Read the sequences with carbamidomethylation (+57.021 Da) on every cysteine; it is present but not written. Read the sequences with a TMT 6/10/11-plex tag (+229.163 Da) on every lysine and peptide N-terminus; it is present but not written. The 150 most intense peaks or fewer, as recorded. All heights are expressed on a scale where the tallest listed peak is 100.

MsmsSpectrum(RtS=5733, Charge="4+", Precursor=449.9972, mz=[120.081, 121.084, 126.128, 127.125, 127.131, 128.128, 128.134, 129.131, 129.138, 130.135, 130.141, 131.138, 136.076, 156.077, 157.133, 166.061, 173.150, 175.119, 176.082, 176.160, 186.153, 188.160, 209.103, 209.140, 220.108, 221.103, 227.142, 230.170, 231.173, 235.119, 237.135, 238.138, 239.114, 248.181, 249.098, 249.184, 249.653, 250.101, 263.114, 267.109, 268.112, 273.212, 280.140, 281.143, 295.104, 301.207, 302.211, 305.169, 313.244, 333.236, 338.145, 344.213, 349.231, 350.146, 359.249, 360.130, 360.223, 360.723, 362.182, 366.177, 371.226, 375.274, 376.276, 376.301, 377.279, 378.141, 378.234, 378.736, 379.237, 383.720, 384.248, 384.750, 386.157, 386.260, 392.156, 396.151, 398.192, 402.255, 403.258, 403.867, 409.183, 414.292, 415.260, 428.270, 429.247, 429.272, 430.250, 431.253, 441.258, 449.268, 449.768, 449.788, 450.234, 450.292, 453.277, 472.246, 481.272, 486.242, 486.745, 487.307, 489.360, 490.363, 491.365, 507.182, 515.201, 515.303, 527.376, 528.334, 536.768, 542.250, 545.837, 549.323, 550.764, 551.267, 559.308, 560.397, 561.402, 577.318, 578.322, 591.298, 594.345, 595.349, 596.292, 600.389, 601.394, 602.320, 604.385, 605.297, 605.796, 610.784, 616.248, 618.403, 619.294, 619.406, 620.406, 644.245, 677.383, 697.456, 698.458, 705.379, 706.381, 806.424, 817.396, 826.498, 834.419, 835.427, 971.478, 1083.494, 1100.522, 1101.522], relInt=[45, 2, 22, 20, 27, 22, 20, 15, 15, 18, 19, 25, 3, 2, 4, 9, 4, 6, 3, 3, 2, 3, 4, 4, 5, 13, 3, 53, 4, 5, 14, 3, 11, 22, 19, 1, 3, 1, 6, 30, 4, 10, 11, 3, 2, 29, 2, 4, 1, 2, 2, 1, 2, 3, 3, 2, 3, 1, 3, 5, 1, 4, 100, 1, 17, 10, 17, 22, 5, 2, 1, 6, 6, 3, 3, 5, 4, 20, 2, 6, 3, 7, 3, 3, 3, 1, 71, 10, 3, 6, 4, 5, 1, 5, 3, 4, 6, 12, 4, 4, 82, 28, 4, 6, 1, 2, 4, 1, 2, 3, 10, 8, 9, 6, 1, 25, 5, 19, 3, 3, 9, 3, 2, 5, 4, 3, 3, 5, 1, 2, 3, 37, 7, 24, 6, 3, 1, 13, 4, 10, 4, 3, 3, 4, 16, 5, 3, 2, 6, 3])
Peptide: AEFQEHEHALK
Posterior probability: 99%
Modifications: only the fixed ones | Elemental formula: C75[13C]8H127N19[15N]2O23 | Theoretical neutral mass: 1795.9623 Da | Share of listed intensity explained: 69% | Bond coverage: 10 of 10 | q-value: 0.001 | Taxon: Homo sapiens | Precursor neutral mass: 1795.960 Da | Specificity: one end was not made by the enzyme
What each peak is:
m/z 376.276: y1+
m/z 489.360: y2+
m/z 430.250: b2+
m/z 230.170: whole tag
m/z 120.081: imm F
m/z 267.109: internal EH
m/z 301.207: b1+
m/z 490.363: y2+ isotope
m/z 127.131: reporter
m/z 131.138: reporter
m/z 560.397: y3+
m/z 126.128: reporter
m/z 128.128: reporter
m/z 127.125: reporter
m/z 128.134: reporter
m/z 402.255: a2+
m/z 577.318: b3+
m/z 249.098: internal EH-H2O
m/z 130.141: reporter
m/z 130.135: reporter
m/z 377.279: y1+ isotope
m/z 834.419: b5+
m/z 129.138: reporter
m/z 129.131: reporter
m/z 697.456: y4+
m/z 486.242: b6++
m/z 239.114: internal EH-CO
m/z 705.379: b4+
m/z 273.212: a1+
m/z 431.253: b2+ isotope
m/z 378.141: internal EHE-H2O
m/z 550.764: b7++
m/z 549.323: a3+
m/z 619.294: b8++
m/z 551.267: b7++ isotope
m/z 1100.522: b7+
m/z 561.402: y3+ isotope
m/z 396.151: internal EHE
m/z 835.427: b5+ isotope
m/z 698.458: y4+ isotope
m/z 268.112: internal EH isotope
m/z 491.365: y2+ 2nd isotope
m/z 826.498: y5+
m/z 706.381: b4+ isotope
m/z 231.173: whole tag isotope
m/z 486.745: b6++ isotope
m/z 209.103: internal HA
m/z 578.322: b3+ isotope
m/z 602.320: y8-NH3++
m/z 971.478: b6+
m/z 1101.522: b7+ isotope
m/z 806.424: a5+
m/z 359.249: y1-NH3+
m/z 542.250: b7-NH3++
m/z 817.396: b5-NH3+
m/z 302.211: b1+ isotope
m/z 338.145: internal EHA
m/z 121.084: imm F isotope
m/z 349.231: y4++
m/z 403.258: a2+ isotope
m/z 610.784: b8-NH3++
m/z 1083.494: b7-NH3+
m/z 677.383: a4+
m/z 559.308: b3-H2O+
m/z 250.101: internal EH-H2O isotope

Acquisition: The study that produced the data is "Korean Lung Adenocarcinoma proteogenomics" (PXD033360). The sample was prepared from Homo sapiens. The digestion used trypsin. Mass spectrometer Q Exactive, fragmentation HCD.